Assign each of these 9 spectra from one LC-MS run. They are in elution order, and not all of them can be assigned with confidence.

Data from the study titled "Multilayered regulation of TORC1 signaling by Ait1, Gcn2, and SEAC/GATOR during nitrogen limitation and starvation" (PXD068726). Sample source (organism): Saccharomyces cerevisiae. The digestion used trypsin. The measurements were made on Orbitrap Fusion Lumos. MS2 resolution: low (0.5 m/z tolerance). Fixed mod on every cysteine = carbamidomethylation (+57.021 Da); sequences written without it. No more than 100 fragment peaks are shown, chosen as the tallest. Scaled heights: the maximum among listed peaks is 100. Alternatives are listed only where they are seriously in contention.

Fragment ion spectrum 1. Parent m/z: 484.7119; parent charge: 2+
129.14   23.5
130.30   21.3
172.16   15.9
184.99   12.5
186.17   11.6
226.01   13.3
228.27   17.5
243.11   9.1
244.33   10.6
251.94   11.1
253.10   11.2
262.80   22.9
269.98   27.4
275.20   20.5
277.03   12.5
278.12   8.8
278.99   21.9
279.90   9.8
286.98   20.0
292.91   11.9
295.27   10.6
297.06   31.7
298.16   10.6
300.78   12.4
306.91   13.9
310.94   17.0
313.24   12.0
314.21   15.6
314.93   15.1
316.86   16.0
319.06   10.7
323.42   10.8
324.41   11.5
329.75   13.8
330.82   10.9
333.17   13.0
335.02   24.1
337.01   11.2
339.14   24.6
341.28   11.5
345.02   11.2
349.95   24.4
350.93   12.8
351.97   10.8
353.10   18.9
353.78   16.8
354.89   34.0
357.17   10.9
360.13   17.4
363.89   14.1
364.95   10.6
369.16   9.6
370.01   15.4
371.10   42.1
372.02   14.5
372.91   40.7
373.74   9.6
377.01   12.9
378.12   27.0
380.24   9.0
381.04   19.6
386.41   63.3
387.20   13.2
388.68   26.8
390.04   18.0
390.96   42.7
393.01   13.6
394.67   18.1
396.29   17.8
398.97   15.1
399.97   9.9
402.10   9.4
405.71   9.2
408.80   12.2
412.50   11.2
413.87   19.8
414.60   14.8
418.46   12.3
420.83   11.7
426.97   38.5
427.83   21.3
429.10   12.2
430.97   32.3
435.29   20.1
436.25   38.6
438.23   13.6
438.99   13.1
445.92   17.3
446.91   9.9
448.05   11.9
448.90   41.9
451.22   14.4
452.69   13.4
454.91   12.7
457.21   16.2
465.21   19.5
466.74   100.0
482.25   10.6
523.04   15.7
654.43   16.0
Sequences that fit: unidentified

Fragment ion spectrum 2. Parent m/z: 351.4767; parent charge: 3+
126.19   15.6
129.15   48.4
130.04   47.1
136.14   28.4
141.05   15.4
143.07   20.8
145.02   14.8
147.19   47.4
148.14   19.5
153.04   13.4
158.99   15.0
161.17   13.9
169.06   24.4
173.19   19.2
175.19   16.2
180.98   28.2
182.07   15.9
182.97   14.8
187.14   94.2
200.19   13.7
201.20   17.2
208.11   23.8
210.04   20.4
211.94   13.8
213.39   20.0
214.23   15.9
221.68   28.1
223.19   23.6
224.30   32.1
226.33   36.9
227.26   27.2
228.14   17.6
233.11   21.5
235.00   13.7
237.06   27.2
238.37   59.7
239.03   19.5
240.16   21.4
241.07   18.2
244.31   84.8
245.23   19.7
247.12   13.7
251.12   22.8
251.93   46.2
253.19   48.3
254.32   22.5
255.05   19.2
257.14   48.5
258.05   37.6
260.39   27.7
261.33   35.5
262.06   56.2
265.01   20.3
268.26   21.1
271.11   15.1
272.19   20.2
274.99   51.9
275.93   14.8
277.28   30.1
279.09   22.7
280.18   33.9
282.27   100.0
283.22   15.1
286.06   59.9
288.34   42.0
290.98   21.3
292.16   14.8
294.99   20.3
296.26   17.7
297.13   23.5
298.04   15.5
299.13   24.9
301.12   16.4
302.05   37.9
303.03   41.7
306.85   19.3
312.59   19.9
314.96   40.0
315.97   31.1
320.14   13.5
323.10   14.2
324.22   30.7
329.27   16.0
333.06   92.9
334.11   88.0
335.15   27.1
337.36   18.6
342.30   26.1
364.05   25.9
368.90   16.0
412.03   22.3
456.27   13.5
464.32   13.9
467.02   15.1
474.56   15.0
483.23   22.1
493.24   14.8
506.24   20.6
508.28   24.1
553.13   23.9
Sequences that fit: unassigned

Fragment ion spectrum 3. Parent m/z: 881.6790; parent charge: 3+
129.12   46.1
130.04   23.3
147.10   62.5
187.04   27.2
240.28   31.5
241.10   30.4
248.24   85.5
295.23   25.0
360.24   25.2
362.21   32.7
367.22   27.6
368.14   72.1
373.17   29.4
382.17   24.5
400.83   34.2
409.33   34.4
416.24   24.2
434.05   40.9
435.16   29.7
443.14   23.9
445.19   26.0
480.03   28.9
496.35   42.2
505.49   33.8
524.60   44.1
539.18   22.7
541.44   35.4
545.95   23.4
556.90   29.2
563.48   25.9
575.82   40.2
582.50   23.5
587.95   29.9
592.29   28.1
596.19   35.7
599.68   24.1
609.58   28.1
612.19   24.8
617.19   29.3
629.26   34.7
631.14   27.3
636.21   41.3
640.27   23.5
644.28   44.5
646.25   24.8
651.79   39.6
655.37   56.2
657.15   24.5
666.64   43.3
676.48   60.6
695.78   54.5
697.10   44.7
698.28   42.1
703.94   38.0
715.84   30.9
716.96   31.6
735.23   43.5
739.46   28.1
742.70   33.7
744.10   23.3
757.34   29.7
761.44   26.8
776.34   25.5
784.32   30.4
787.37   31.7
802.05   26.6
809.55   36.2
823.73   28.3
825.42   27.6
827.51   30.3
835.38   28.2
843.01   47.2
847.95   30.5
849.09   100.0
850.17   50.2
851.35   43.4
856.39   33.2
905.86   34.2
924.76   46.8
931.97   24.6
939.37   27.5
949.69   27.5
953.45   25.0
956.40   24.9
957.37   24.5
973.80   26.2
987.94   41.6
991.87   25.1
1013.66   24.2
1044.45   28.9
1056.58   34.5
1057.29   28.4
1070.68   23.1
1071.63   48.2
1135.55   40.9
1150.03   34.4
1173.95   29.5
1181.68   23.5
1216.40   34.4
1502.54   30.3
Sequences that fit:
- S(+79.97)QSRLGSEEDEEGDGHDGDEGETK | low, 45%
- SQSRLGS(+79.97)EEDEEGDGHDGDEGETK | low, 40%
- SQS(+79.97)RLGSEEDEEGDGHDGDEGETK | very low, 15%
Positional isomers that this scan does not fully resolve.
Annotated peaks (best match): 129.12 y1-H2O | 147.10 y1 | 248.24 y2 | 434.05 y4 | 539.18 b4 | 599.68 y12-H2O++ | 735.23 y7 | 742.70 b13++ | 849.09 precursor-H3PO4+++ | 905.86 b17-H3PO4++ | 924.76 y17++ | 956.40 b9-H3PO4 | 991.87 b19-H3PO4++ | 1044.45 y10 | 1056.58 b20-H3PO4++ | 1216.40 y12

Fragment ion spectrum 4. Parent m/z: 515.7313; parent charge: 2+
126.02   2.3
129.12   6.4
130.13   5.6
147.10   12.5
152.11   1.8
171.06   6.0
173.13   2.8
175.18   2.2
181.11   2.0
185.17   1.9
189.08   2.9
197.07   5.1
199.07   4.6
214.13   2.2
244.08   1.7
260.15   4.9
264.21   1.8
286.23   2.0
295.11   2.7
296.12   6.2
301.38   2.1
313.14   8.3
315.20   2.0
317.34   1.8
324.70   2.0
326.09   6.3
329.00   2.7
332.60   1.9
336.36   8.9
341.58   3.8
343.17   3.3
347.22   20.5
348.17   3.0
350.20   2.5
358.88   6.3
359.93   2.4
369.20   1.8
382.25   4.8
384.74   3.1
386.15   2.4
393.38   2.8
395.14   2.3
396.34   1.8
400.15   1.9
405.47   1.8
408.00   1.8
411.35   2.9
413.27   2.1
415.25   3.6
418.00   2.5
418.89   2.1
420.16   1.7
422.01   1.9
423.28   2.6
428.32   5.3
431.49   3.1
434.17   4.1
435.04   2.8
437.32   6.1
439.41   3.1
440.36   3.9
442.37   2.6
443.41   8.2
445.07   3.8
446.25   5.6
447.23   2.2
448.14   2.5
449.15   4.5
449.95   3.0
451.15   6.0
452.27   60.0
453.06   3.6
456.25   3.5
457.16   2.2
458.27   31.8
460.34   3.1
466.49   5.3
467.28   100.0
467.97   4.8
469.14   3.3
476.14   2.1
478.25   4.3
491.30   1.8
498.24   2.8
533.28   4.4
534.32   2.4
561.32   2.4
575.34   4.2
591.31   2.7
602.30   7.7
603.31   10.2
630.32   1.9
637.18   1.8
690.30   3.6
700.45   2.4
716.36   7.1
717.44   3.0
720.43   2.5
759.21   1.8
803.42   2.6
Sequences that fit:
- ESNS(+79.97)SVSLK | moderate, 80%
- ES(+79.97)NSSVSLK | very low, 10%
Positional isomers that this scan does not fully resolve.
Annotated peaks (best match): 147.10 y1 | 189.08 a2 | 199.07 b2-H2O | 260.15 y2 | 313.14 b3-H2O | 347.22 y3 | 400.15 b4-H3PO4 | 446.25 y4 | 447.23 y4 iso1 | 498.24 b4 | 533.28 y5 | 602.30 y6-H3PO4 | 716.36 y7-H3PO4 | 717.44 y7-H3PO4 iso1 | 803.42 y8-H3PO4

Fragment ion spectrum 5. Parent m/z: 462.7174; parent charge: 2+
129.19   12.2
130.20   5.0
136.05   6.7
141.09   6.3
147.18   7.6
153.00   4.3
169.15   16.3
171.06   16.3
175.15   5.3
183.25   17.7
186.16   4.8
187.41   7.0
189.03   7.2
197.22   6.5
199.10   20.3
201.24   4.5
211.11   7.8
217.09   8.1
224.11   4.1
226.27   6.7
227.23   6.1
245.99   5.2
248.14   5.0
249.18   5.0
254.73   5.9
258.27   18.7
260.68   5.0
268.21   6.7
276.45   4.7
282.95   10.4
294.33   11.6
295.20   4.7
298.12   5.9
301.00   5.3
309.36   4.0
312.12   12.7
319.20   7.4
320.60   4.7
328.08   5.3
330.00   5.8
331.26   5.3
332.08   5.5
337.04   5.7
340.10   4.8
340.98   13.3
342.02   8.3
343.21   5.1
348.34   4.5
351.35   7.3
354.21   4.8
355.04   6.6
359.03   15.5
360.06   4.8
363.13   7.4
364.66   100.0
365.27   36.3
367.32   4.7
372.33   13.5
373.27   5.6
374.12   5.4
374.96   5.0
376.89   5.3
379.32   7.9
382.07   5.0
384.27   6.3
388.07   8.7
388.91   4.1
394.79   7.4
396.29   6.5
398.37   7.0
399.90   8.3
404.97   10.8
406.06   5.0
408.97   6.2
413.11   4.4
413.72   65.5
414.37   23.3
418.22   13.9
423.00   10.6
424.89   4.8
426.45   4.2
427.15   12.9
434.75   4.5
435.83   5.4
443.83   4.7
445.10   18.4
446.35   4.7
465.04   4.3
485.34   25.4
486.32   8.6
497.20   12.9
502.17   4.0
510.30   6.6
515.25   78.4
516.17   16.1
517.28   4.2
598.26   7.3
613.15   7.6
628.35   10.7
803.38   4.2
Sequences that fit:
- TPLPSSS(+79.97)R | low, 40%
- TPLPS(+79.97)SSR | very low, 35%
- TPLPSS(+79.97)SR | very low, 15%
Positional isomers that this scan does not fully resolve.
Annotated peaks (best match): 171.06 a2 | 175.15 y1 | 199.10 b2 | 294.33 b3-H2O | 312.12 b3 | 331.26 y3-H3PO4 | 413.72 precursor-H3PO4++ | 418.22 y4-H3PO4 | 515.25 y5-H3PO4 | 613.15 y5 | 628.35 y6-H3PO4

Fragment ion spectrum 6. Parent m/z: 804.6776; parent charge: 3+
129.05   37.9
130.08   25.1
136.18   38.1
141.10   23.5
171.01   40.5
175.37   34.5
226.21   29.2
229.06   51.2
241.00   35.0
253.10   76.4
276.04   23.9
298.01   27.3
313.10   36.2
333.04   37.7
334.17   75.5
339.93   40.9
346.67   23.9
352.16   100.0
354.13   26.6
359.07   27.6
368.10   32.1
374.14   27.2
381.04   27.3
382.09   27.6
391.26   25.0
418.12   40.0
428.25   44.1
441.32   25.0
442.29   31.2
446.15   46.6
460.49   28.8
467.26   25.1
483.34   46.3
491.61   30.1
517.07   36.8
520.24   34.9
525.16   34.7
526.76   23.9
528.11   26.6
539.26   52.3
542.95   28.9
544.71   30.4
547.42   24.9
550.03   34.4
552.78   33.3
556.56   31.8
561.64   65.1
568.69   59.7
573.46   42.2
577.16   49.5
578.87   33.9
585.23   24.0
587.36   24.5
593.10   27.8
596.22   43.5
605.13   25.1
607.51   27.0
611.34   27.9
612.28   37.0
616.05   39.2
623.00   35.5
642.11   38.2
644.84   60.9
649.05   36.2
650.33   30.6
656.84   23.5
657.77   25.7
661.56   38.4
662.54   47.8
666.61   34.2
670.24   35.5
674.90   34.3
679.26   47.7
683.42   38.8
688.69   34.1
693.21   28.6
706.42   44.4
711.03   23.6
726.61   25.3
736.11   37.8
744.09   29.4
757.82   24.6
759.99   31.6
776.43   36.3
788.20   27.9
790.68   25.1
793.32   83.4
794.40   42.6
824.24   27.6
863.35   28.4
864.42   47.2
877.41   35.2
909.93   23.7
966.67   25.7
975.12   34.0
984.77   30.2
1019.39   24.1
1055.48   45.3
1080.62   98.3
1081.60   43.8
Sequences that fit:
- NNM(+15.99)SPNNDDNSIDTASTNTTNR | very high, 99%
Mods: oxidation on M3
Error: +9.0 ppm
Intensity explained: 17%
Annotated peaks: 175.37 y1 | 229.06 b2 | 359.07 b3-NH3 | 587.36 y5-H2O | 605.13 y5 | 657.77 b12-H2O++ | 666.61 b12++ | 706.42 y6 | 788.20 b7 | 793.32 y7 | 794.40 y7 iso1 | 864.42 y8 | 1019.39 y19++ | 1080.62 y10 | 1081.60 y10 iso1

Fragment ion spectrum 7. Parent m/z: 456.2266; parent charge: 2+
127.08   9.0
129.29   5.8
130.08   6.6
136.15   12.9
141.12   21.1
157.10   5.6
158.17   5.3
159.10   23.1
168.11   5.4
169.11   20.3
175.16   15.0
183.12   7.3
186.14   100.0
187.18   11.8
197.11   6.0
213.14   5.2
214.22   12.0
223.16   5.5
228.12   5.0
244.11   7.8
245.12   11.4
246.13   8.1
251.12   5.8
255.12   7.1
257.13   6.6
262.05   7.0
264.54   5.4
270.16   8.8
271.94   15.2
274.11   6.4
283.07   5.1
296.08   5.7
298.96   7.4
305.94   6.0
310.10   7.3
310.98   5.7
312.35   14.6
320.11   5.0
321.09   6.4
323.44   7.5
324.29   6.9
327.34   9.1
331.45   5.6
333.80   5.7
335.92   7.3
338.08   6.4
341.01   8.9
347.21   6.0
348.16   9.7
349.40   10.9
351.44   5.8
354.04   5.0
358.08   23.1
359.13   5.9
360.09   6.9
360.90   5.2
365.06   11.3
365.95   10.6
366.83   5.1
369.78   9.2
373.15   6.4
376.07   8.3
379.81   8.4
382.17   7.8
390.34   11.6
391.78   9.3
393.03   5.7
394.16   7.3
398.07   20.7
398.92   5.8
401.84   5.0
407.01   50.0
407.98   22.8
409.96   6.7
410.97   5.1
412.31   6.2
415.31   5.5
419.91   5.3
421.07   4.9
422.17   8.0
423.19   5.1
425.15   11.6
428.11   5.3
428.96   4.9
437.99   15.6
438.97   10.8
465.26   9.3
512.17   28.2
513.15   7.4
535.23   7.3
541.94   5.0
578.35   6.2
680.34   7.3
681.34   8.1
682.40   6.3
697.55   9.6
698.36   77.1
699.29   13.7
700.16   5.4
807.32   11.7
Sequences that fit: none found

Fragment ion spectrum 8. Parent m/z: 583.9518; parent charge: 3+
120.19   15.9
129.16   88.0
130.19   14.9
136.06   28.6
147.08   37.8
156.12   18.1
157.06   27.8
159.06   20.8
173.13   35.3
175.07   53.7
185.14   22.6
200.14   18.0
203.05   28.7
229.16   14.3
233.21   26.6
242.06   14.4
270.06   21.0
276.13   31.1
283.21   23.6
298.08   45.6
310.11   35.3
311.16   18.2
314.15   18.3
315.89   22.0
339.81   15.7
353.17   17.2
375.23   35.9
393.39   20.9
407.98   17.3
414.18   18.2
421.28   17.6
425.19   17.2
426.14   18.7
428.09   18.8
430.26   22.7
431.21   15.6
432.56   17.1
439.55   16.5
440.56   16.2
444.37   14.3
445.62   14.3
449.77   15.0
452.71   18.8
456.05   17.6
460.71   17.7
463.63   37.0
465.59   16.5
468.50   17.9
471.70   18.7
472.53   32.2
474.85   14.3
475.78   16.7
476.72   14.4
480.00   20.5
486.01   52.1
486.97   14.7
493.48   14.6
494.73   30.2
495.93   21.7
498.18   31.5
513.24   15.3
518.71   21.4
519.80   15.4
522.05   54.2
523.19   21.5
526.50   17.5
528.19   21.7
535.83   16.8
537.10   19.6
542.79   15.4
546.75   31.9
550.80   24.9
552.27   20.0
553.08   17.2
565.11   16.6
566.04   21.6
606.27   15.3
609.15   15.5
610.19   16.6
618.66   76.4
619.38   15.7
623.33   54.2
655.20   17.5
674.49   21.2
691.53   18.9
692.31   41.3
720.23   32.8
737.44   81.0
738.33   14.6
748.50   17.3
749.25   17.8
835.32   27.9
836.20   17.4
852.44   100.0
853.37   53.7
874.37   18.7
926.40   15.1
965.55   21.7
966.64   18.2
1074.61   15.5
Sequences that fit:
- NGGSNNDETLLLM(+15.99)DLK | low, 45%
Annotated peaks: 129.16 y1-H2O | 147.08 y1 | 229.16 b3 | 298.08 b4-H2O | 375.23 y3 | 430.26 b5 | 522.05 y4 | 523.19 y4 iso1 | 546.75 y9++ | 748.50 y6

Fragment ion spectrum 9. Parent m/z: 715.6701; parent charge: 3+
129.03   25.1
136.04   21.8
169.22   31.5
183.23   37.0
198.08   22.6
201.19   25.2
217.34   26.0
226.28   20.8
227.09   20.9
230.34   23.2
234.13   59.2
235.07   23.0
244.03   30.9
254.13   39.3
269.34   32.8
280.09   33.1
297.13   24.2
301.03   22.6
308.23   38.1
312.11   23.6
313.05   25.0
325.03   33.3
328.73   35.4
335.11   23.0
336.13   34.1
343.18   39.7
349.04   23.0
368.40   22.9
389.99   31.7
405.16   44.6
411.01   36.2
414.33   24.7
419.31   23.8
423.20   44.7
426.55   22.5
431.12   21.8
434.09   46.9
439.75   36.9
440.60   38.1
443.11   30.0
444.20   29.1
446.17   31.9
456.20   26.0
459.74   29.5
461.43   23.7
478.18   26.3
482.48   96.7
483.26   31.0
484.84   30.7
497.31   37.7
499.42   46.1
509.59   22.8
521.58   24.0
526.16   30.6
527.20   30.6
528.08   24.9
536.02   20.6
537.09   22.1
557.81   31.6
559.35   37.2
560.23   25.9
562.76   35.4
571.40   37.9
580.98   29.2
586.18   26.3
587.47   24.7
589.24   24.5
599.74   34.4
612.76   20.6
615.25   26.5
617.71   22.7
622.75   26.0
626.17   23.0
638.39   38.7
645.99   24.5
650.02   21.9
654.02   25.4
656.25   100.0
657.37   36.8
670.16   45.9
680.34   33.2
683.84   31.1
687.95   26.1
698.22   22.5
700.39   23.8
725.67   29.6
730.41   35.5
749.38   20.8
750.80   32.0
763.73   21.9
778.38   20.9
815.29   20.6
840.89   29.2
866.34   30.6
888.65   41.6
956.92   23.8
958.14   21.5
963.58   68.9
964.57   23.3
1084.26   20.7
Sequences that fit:
- QT(+79.97)EDSTANSPAPPLPPLDSK | low, 40%
- QTEDSTANS(+79.97)PAPPLPPLDSK | very low, 10%
Positional isomers that this scan does not fully resolve.
Annotated peaks (best match): 129.03 y1-H2O | 234.13 y2 | 349.04 y3 | 411.01 a3 | 456.20 b4-H3PO4 | 537.09 b4-NH3 | 559.35 y5 | 656.25 y6 | 657.37 y6 iso1 | 866.34 y8 | 963.58 y9 | 964.57 y9 iso1